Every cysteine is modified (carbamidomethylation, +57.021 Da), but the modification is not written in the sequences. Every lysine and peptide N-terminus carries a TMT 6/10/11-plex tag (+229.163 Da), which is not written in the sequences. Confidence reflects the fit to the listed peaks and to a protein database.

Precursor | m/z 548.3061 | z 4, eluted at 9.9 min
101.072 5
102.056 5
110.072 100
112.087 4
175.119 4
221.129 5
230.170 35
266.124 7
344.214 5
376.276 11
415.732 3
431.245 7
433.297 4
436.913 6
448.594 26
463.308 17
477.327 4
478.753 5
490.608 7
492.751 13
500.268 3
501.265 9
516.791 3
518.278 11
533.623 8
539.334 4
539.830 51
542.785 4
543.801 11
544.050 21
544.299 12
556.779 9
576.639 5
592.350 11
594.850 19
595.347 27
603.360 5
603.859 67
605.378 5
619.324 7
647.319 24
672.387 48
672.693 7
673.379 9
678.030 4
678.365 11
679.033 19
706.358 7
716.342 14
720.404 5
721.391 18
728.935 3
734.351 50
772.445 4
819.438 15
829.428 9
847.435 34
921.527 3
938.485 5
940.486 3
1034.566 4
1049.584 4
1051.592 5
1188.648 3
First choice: NSSESLHQKEESK (confidence 0.99)
Elemental formula: C84[13C]12H159N22[15N]3O32
Calculated monoisotopic mass: 2189.1897 Da
Error: +2.6 ppm
Organism: Gallus gallus
Peak labels:
101.072 5 imm(Q)
102.056 5 imm(E)
110.072 100 imm(H)
112.087 4 n/a
175.119 4 n/a
221.129 5 n/a
230.170 35 intact tag
266.124 7 internal HQ
344.214 5 b1
376.276 11 y1
415.732 3 n/a
431.245 7 b2
433.297 4 n/a
436.913 6 n/a
448.594 26 y7³⁺
463.308 17 y2
477.327 4 n/a
478.753 5 n/a
490.608 7 b9³⁺
492.751 13 b7²⁺
500.268 3 b3-H2O
501.265 9 n/a
516.791 3 n/a
518.278 11 b3
533.623 8 b10³⁺
539.334 4 n/a
539.830 51 y5²⁺
542.785 4 n/a
543.801 11 parent-H2O⁴⁺
544.050 21 parent-NH3⁴⁺
544.299 12 parent-NH3⁴⁺ isotope
556.779 9 b8²⁺
576.639 5 b11³⁺
592.350 11 y3
594.850 19 y6-H2O²⁺
595.347 27 y6-NH3²⁺
603.360 5 n/a
603.859 67 y6²⁺
605.378 5 n/a
619.324 7 a4
647.319 24 b4
672.387 48 y7²⁺
672.693 7 n/a
673.379 9 n/a
678.030 4 n/a
678.365 11 n/a
679.033 19 n/a
706.358 7 a5
716.342 14 b5-H2O
720.404 5 n/a
721.391 18 y4
728.935 3 y8²⁺
734.351 50 b5
772.445 4 y9²⁺
819.438 15 a6
829.428 9 b6-H2O
847.435 34 b6
921.527 3 n/a
938.485 5 n/a
940.486 3 n/a
1034.566 4 n/a
1049.584 4 n/a
1051.592 5 n/a
1188.648 3 n/a

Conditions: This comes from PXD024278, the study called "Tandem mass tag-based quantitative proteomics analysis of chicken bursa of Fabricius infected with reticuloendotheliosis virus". Species: Gallus gallus. Sample conditions: strain: specific-pathogen-free chicken; material: bursa of Fabricius; fraction: 5. The protease here was trypsin. For these measurements the instrument was Q Exactive Plus and fragmentation was done by HCD.